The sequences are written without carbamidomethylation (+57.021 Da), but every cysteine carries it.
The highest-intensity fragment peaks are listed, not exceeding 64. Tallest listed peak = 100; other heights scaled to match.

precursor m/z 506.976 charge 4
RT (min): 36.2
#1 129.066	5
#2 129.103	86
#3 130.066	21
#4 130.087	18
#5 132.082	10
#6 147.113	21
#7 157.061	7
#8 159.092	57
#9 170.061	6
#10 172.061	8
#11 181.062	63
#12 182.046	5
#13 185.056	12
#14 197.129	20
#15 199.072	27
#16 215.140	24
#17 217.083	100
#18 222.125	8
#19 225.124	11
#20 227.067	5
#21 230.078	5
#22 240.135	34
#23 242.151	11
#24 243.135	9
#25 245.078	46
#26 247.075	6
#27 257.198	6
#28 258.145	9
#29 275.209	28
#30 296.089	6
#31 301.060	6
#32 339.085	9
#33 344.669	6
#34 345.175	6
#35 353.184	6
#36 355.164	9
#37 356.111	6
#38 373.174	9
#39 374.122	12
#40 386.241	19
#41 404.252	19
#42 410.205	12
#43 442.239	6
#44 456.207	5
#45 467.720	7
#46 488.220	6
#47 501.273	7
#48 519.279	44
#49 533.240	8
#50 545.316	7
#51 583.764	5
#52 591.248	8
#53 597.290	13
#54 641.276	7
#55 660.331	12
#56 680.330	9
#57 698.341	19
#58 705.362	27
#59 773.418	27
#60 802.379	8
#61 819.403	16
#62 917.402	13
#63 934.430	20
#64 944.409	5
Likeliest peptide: DEELEKDTMDNWDEKK
ID confidence: 0.99
Mods: none; Chemical formula: C84H129N21O35S; Intensity explained: 68%; Species: Homo sapiens; Observed mass: 2023.875 Da
What each peak is: 147.113 y1; 275.209 y2; 404.252 y3; 519.279 y4; 705.362 y5; 353.184 y5^2+; 819.403 y6; 410.205 y6^2+; 934.430 y7; 467.720 y7^2+; 533.240 y8^2+; 583.764 y9^2+; 641.276 y10^2+; 245.078 b2; 374.122 b3; 129.103 y1-H2O; 130.087 y1-NH3; 257.198 y2-H2O; 386.241 y3-H2O; 501.273 y4-H2O; 344.669 y5-NH3^2+; 802.379 y6-NH3; 917.402 y7-NH3; 227.067 b2-H2O; 356.111 b3-H2O; 217.083 a2; 215.140 int(EL-CO); 225.124 int(EL-H2O); 230.078 int(DN); 240.135 int(EK-H2O); 243.135 int(EL); 247.075 int(MD); 258.145 int(EK); 355.164 int(EKD-H2O); 373.174 int(EKD); 159.092 Imm-W

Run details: Organism of origin: Homo sapiens. Proteolytic enzyme: trypsin. MS2 fragmentation method: HCD.